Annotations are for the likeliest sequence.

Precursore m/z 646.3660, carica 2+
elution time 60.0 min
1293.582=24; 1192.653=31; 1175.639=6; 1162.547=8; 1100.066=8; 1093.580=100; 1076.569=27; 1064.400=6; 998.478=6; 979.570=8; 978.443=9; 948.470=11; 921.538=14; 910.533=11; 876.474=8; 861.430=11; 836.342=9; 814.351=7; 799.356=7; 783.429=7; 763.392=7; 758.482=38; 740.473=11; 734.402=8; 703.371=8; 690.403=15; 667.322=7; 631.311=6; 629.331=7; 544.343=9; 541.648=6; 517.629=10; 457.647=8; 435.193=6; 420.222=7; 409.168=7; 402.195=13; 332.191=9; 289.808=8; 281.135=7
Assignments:
- y3 +NAK, 332.191
- y5 +VL, 544.343
- y7 +LT, 758.482
- y8 +Y, 921.538
- y10 +N[Deamidated]G, 1093.580
- y11 +V, 1192.653
- y10-NH3, 1076.569
- b6-H2O, 629.331
Likeliest peptide: VVN[Deamidated]GYLTVLNAK 95%
Modifications: deamidation on N3
Chemical formula: C59H98N14O18
Calculated monoisotopic mass: 1290.7184 Da
Matched intensity: 46%
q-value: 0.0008
Neutral mass: 1290.717 Da

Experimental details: The protease used was trypsin. These spectra were measured on timsTOF Pro.